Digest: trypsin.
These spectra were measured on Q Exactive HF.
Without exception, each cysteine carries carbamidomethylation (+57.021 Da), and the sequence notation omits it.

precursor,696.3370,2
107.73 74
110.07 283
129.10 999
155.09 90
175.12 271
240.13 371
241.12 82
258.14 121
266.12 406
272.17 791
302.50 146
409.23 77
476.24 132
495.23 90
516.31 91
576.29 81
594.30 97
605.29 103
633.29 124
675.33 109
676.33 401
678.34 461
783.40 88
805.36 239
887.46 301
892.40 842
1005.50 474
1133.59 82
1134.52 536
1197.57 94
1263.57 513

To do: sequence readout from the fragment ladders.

The neutral mass calculated from the precursor m/z 696.3370 and charge 2+ is 1390.659 Da.

Start at 19.018 (water plus a proton) and follow the y series from the C-terminus:
y1 175.12: +156.10 = R
y ion 476.24: +301.12 = a gap that fits D + W (order open)
y ion 605.29: +129.05 = E
y ion 676.33: +71.04 = A
y ion 805.36: +129.03 = E
y ion 892.40: +87.04 = S
y ion 1005.50: +113.10 = L/I
y ion 1134.52: +129.02 = E
y ion 1263.57: +129.05 = a gap consistent with E
MH+ minus the last y ion: 128.10 = K

What the steps support is K<129.05>ELSEAE<301.12>R; they leave the rest open. Each L may be isoleucine.

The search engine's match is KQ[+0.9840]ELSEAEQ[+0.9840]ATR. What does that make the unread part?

Q[+0.9840] weighs 129.043, for the gap of 129.05.
Q[+0.9840]AT weighs 301.127, for the gap of 301.12.
The peptide's calculated mass is 1390.658 Da.

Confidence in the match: 99%
Peak labels: y1+ = 175.12, b2-H2O+ = 240.13, b2-NH3+ = 241.12, b2+ = 258.14, y4+ = 476.24, y5+ = 605.29, y6+ = 676.33, y7+ = 805.36, y8+ = 892.40, y9+ = 1005.50, y10+ = 1134.52, y11+ = 1263.57